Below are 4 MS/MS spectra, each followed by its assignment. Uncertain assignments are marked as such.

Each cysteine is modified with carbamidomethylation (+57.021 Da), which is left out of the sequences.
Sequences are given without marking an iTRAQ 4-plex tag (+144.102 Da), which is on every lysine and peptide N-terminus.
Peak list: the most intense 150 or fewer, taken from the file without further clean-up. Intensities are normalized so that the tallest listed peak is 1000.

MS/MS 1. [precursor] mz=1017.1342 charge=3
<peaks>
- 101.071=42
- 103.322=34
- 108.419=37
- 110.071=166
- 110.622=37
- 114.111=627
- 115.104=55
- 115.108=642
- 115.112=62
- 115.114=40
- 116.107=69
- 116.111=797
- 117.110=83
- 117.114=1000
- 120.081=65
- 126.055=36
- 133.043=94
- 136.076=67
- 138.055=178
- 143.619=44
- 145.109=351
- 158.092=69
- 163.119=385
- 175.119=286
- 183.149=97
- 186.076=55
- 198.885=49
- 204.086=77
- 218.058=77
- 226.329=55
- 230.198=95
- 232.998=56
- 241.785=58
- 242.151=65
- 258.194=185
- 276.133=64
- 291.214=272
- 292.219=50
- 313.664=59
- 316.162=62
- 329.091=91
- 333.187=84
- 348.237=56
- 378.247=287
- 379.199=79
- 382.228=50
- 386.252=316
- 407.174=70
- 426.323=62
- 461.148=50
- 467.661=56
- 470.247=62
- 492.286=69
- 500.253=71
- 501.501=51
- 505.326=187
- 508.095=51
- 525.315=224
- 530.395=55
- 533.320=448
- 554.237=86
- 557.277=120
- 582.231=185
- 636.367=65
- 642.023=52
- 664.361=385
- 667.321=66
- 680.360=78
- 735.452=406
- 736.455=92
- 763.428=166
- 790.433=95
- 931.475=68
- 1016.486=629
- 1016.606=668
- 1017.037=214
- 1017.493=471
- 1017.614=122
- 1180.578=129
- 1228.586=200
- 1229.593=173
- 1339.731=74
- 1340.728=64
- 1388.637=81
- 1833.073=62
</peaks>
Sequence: no peptide assigned
Observed mass: 3048.381 Da

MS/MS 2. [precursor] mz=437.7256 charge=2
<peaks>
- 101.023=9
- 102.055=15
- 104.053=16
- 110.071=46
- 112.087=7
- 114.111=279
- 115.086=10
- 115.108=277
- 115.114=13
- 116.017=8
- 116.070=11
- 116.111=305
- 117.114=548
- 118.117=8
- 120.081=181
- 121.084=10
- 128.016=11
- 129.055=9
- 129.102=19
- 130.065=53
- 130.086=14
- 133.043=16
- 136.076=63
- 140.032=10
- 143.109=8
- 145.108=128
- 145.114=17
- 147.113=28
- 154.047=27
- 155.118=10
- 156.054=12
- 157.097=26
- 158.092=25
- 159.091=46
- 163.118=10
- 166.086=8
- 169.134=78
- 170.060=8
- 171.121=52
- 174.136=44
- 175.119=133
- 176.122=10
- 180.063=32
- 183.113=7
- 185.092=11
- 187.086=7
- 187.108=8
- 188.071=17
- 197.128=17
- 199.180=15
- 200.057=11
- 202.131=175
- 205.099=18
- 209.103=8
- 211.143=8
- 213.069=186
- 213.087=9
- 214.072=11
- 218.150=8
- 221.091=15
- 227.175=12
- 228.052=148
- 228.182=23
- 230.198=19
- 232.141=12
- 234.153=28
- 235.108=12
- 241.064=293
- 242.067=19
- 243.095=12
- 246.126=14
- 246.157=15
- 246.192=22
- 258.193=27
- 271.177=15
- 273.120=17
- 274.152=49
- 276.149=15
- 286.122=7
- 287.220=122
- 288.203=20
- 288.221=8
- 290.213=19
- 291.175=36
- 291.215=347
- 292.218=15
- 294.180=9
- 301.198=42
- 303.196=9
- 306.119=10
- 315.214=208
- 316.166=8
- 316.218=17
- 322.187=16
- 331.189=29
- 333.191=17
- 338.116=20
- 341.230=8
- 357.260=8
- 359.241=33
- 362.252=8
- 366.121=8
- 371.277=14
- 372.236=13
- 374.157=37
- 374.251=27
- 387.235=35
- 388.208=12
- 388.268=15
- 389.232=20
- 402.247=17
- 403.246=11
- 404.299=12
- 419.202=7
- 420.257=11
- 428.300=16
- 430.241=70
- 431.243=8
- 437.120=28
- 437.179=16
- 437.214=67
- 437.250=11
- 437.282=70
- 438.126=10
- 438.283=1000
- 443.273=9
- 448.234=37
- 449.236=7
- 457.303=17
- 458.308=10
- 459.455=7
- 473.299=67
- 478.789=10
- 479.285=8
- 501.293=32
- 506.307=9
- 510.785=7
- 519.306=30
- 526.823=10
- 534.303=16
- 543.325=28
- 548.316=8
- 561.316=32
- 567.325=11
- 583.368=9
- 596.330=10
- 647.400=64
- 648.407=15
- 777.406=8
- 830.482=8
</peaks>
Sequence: ENGPSAR
Estimated probability: 0.55
Alternative assignments: none found
Observed mass: 873.437 Da
Marked peaks:
mz,ion
117.11,reporter
116.11,reporter
114.11,reporter
115.11,reporter
175.12,y1
145.11,intact tag
430.24,y4
274.15,b1
158.09,y1-NH3
333.19,y3
246.16,y2
102.06,Imm-E
115.11,reporter
176.12,y1 isotope
118.12,reporter isotope
431.24,y4 isotope
112.09,Imm-R-NH3

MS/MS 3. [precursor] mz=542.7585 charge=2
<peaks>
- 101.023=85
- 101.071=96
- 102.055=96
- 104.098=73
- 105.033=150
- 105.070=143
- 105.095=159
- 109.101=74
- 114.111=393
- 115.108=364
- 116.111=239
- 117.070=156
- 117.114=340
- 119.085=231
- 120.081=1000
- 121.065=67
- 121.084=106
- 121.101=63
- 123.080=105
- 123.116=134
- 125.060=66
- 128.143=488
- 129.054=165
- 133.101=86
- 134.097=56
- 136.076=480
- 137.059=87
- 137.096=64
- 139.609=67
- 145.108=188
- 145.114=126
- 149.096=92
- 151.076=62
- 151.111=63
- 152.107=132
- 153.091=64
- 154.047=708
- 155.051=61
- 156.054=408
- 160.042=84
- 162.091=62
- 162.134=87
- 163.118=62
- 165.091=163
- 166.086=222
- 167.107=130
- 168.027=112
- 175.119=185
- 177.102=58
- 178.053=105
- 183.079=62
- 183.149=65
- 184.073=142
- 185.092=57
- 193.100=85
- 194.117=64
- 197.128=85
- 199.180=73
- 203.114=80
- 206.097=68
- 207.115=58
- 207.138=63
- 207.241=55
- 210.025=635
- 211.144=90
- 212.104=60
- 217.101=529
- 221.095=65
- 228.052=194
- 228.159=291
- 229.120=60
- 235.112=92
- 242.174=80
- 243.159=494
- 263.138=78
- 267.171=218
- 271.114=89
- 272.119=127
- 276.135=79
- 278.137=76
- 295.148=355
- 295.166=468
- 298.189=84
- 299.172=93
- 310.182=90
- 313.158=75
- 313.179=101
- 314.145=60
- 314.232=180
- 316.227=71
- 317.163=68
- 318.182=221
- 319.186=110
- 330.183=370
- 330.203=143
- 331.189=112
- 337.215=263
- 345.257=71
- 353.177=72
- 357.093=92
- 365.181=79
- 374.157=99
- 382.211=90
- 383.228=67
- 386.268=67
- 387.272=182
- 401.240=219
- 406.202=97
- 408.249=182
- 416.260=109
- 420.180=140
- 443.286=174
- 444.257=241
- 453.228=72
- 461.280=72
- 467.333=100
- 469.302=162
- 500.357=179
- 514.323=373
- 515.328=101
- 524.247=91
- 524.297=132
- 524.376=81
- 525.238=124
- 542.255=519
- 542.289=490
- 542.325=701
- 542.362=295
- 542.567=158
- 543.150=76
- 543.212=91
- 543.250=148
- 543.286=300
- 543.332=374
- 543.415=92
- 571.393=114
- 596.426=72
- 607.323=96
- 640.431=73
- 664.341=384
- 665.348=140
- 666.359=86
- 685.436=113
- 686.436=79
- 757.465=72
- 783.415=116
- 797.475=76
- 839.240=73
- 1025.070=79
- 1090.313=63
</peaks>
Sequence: no reliable match
Observed mass: 1083.502 Da

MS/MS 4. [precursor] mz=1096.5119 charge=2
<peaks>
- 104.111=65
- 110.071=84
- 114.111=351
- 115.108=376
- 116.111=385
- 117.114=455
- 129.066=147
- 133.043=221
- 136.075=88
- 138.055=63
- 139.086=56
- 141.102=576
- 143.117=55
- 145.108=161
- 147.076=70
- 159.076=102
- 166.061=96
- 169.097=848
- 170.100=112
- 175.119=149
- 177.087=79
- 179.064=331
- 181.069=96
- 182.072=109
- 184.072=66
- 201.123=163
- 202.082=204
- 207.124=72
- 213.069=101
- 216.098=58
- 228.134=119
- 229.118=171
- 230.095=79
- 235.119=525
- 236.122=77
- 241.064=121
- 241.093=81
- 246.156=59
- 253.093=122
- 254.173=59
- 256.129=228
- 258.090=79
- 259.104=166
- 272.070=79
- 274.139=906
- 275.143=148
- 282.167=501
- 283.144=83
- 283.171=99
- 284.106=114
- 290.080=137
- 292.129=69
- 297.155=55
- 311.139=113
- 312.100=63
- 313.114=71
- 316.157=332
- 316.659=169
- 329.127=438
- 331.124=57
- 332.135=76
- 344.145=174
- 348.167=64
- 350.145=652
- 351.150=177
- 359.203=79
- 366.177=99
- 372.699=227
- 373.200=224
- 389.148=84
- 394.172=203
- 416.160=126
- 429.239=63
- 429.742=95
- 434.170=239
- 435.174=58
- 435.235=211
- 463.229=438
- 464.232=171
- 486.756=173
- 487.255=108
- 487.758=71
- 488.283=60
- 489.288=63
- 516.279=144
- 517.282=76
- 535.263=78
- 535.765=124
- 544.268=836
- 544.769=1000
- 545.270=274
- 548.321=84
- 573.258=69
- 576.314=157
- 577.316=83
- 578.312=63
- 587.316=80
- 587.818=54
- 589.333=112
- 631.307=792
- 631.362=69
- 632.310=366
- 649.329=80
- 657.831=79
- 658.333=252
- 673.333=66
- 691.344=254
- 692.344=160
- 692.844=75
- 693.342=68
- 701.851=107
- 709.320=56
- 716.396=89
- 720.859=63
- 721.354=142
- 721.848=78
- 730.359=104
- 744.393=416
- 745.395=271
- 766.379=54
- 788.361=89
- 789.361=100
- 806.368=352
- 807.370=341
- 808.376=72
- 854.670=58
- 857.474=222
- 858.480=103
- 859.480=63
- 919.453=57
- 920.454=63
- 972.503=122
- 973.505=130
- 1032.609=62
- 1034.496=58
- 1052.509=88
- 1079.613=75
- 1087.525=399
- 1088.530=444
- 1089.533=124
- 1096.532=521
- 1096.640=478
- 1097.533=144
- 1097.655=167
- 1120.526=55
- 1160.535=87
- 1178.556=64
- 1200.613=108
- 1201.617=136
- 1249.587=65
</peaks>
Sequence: unidentified
Observed mass: 2191.009 Da

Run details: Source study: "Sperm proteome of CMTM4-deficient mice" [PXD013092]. Source organism: Mus musculus. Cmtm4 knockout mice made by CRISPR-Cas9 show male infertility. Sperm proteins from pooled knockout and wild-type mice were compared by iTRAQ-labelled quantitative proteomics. Experimental condition: material: sperm; itraq mix: Cmtm4 knockout and wild type. Peptides were generated by digestion with trypsin. The instrument used was Q Exactive.